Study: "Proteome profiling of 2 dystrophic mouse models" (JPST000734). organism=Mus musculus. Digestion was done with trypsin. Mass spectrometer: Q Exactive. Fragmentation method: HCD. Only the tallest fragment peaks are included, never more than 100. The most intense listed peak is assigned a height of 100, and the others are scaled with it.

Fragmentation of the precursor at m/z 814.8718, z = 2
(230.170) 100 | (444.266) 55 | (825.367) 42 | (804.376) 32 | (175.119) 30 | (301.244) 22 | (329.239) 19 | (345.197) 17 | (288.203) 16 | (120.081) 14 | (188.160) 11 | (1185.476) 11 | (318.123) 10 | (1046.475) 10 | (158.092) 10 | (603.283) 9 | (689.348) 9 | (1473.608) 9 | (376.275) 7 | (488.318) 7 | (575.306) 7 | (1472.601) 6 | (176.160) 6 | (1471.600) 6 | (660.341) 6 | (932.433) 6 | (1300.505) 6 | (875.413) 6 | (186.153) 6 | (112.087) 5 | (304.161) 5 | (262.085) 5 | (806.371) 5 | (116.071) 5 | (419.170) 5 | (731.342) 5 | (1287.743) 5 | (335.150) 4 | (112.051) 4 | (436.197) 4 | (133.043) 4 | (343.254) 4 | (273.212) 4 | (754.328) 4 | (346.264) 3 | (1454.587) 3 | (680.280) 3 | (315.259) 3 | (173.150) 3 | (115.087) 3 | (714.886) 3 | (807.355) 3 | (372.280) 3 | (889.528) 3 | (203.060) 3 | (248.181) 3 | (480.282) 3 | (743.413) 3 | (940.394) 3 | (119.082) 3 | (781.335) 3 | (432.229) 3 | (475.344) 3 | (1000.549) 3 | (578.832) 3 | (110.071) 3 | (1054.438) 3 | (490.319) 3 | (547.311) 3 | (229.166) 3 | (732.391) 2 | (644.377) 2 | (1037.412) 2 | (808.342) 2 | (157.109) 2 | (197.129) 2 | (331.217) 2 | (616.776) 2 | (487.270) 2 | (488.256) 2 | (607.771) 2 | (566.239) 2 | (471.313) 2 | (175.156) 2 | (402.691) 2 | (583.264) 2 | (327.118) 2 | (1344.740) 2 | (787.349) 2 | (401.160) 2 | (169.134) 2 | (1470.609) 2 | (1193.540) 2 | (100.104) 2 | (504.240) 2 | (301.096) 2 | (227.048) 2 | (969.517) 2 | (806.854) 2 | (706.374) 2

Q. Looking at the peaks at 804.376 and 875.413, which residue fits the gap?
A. The gap amounts to 71.037; the matching residue is alanine (A) at residue mass 71.037.

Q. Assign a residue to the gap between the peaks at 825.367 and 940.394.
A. The match is aspartate (D): gap 115.027, residue mass 115.027.

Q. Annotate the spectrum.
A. R-17 immonium = 112.087, F immonium = 120.081, C(cam) immonium = 133.043, y1-18 = 157.109, y1-17 = 158.092, y1 = 175.119, cleaved tag = 230.170, int(TC[+57.0215]) = 262.085, a1 = 301.244, y2-17 = 318.123, b1 = 329.239, y2 = 335.150, y3-17 = 419.170, y3 = 436.197, b2 = 444.266, a3 = 547.311, y4-17 = 566.239, b3 = 575.306, y4 = 583.264, y5-17 = 680.280, b4 = 689.348, y6 = 754.328, b5-17 = 787.349, b5 = 804.376, y7-18 = 807.355, y7-17 = 808.342, y7 = 825.367, b6 = 875.413, b7 = 932.433, y8 = 940.394, y9-17 = 1037.412, b8 = 1046.475, y9 = 1054.438, y10 = 1185.476, b9 = 1193.540, y11 = 1300.505

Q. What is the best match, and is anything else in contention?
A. [+229.1629]-VDMNDAGNFTC[+57.0215]R (99%)

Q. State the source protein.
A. Titin (Ttn, A2ASS6), residues 5063 to 5074.